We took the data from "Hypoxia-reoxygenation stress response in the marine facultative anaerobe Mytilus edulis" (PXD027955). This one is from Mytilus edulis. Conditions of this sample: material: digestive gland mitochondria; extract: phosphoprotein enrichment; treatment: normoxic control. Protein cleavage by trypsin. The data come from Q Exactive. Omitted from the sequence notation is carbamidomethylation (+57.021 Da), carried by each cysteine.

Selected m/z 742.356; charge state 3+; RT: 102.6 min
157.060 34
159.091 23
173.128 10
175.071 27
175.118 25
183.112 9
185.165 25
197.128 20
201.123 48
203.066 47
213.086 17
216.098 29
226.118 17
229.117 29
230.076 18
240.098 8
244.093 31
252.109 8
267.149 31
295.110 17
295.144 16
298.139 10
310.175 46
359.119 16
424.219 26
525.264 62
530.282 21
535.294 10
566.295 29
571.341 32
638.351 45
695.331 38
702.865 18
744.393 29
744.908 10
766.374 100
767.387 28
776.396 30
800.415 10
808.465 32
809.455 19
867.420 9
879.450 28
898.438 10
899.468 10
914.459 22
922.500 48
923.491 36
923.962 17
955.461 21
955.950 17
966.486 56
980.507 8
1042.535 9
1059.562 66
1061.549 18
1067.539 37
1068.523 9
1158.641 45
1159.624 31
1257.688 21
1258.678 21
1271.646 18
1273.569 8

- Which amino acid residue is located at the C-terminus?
  Lysine, written K.

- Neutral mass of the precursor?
  2224.046 Da, the result of (m/z minus 1.00728) times 3.

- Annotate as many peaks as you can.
    310.18 y2 +YK
  424.22 y3 +N
  525.26 y4 +T
  638.35 y5 +I
  808.47 y7 +GI
  922.50 y8 +N
  1059.56 y9 +H
  530.28 y9^2
  1158.64 y10 +V
  1257.69 y11 +V
  702.87 y12^2 +M(+15.99)
  776.40 y13^2 +F
  955.46 y16^2 +DNE
  203.07 b2 +SD
  1042.54 y9-17
  767.39 y13-18^2
  298.14 b3-18
  175.07 a2
  359.12 internal DNE

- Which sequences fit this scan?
  SDLDNEFM(+15.99)VVHNGIITNYK [confident]

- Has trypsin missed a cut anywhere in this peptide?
  Missed cleavages: none.

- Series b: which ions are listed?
  b2.

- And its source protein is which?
  glutamine--fructose-6-phosphate transaminase (isomerizing) (MEDL_32506, A0A8S3SJS4), residues 81 to 99.

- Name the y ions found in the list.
  y2, y3, y4, y5, y7, y8, y9, y10, y11, y12, y13 and y16.